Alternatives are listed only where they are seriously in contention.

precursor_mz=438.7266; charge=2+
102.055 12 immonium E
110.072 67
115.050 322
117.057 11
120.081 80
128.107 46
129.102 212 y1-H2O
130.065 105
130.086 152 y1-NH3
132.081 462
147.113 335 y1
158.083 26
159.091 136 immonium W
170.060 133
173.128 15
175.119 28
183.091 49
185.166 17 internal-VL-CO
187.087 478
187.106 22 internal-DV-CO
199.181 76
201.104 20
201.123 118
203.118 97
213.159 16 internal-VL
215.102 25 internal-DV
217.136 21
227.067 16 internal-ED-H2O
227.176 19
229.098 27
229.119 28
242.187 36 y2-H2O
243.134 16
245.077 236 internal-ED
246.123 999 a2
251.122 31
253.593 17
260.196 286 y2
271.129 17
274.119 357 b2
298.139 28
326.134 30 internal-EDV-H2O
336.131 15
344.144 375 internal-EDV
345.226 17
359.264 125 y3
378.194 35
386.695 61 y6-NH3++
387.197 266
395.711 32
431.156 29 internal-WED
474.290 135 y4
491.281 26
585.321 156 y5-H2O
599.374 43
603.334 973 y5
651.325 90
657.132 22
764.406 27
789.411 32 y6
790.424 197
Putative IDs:
- SWEDVLK, probability 99%
Formula: C40H61N9O13
Precursor mass error: -0.3 ppm
Explained intensity: 61%
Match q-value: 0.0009
Neutral mass: 875.439 Da

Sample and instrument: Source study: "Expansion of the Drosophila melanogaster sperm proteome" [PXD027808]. The origin of the sample is Drosophila melanogaster. Sample conditions: strain: w1118; material: sperm from seminal vesicles; time: 7 days old; medium: cornmeal medium. Peptides were generated by digestion with trypsin. Spectra were acquired on Q Exactive.